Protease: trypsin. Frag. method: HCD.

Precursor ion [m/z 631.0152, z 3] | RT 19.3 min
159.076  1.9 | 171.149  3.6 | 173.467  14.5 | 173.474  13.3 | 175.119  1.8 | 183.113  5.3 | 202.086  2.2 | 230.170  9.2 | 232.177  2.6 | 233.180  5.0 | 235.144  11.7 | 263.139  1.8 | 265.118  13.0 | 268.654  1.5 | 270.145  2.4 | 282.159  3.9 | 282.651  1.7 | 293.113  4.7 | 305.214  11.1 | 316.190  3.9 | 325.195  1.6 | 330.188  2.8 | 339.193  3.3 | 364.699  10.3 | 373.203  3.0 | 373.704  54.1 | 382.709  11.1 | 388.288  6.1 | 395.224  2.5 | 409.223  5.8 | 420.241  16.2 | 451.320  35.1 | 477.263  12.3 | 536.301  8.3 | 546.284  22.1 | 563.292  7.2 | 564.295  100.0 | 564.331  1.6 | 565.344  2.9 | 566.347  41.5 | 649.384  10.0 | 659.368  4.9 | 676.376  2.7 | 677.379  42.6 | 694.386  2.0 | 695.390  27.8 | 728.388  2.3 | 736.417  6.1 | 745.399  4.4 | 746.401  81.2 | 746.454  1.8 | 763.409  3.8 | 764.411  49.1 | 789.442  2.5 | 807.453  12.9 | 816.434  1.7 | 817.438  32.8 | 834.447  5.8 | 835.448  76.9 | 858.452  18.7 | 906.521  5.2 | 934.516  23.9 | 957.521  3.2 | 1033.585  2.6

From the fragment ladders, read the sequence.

Neutral precursor mass: 1890.024 Da, from m/z 631.0152 at charge 3+.

y ions: C-terminus first, starting mass water plus a proton (19.018):
y1 451.320: +432.302 = K(+304.21)
y2 566.347: +115.027 = D
y3 695.390: +129.043 = E
y4 858.452: +163.062 = Y
y5 957.521: +99.069 = V
From the end of the y ladder to the whole peptide (MH+): 933.51 = a gap (residues unknown)

We read the b series from the N-terminus, starting from a proton (1.007):
b1 420.241: +419.234 = D with the terminal +304.21
b2 477.263: +57.022 = G
b3 564.295: +87.032 = S
b4 677.379: +113.084 = L/I
b5 764.411: +87.032 = S
b6 835.448: +71.037 = A
b7 934.516: +99.068 = V
b8 1033.585: +99.069 = V

The peptide (itraq8)-DGSISAVVYEDK(itraq8) is the match, with a theoretical mass of 1890.020 Da. These steps cannot tell L from I.

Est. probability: 99%
Identified fragments:
  159.076 internal SA
  235.144 internal VY-CO
  263.139 internal VY
  265.118 internal YE-CO
  293.113 internal YE
  305.214 whole tag
  339.193 y3-H2O++
  420.241 b1+
  451.320 y1+
  477.263 b2+
  536.301 a3+
  546.284 b3-H2O+
  564.295 b3+
  566.347 y2+
  649.384 a4+
  659.368 b4-H2O+
  677.379 b4+
  695.390 y3+
  736.417 a5+
  746.401 b5-H2O+
  764.411 b5+
  807.453 a6+
  817.438 b6-H2O+
  835.448 b6+
  858.452 y4+
  906.521 a7+
  934.516 b7+
  957.521 y5+
  1033.585 b8+